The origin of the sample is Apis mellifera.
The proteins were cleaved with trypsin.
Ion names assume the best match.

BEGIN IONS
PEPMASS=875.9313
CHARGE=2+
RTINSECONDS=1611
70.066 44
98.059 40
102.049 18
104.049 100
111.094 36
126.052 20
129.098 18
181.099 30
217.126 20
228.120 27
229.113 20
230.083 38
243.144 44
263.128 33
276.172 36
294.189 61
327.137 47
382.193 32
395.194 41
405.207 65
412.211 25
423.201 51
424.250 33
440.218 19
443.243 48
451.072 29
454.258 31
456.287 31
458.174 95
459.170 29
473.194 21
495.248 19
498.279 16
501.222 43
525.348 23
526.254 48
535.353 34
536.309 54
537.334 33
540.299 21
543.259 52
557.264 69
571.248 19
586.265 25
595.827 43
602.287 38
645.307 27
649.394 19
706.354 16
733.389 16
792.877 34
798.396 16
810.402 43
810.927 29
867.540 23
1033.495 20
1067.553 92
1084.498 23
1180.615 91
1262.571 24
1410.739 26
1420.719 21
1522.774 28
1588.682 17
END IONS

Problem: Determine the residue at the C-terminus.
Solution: The residue is lysine (K).

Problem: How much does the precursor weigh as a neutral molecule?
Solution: Multiplying (m/z − 1.00728) by 2 gives a neutral mass of 1749.848 Da.

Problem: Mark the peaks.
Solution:
- 294.19: y2 +FK
- 536.31: y4 +IE
- 1067.55: y9
- 1180.62: y10 +L
- 1522.77: y13 +NDI
- 810.40: y14(2+) +P
- 458.17: b4
- 571.25: b5 +I
- 276.17: y2-H2O
- 405.21: y3-H2O
- 424.25: y7-H2O(2+)
- 104.05: a1
- 543.26: a5
- 327.14: PND internal
- 440.22: PNDI internal
- 70.07: imm P
- 459.17: b4 iso1

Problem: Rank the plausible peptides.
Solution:
1. MPNDILDSTVEIEFK (0.99)